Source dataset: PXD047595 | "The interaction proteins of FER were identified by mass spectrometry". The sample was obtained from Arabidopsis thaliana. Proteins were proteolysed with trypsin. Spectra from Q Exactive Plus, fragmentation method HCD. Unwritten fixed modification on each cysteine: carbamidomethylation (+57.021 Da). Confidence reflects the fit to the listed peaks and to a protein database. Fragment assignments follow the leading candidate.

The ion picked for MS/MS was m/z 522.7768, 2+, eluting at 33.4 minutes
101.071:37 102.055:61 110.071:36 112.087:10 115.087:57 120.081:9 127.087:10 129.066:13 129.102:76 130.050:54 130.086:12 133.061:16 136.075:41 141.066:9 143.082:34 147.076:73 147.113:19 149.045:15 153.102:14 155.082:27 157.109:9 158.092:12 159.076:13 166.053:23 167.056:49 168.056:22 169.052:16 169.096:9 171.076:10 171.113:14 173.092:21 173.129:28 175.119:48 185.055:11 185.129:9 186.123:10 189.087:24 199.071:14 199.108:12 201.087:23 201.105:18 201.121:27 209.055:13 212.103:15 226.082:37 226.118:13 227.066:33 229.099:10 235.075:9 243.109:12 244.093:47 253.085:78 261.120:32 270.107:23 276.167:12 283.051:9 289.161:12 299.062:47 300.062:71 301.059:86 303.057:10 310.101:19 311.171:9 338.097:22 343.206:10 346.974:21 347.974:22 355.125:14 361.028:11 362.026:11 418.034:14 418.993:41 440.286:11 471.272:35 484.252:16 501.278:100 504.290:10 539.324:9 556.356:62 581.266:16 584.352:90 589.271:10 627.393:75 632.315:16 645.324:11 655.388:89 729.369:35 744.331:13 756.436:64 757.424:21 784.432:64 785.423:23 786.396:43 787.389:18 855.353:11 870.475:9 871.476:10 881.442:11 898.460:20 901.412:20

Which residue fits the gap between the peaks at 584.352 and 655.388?
Taking the difference yields 71.036, in agreement with alanine (A), residue mass 71.037.

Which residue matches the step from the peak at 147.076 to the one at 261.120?
The gap equals 114.044 and corresponds to asparagine (N), which has a residue mass of 114.043.

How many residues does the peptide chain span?
Residues: 10.

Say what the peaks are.
b6 584.352; b7 655.388; a7 627.393; y1 147.076; b8 784.432; a8 756.436; a6 556.356; immonium E 102.055; y1-NH3 130.050; y2-NH3 244.093; immonium Q 101.071; b5 471.272; y2 261.120; y1-H2O 129.066; y2-H2O 243.109; b9-NH3 881.442; immonium R-NH3 112.087; b3 343.206

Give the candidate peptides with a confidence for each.
1) RVSAGLAENQ (high, 99%)

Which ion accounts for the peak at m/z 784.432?
The m/z 784.432 peak is b8, meaning the first 8 residues (RVSAGLAE), charge 1+.

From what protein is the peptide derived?
Photosystem II CP47 reaction center protein (psbB, P56777), residues 287 to 296.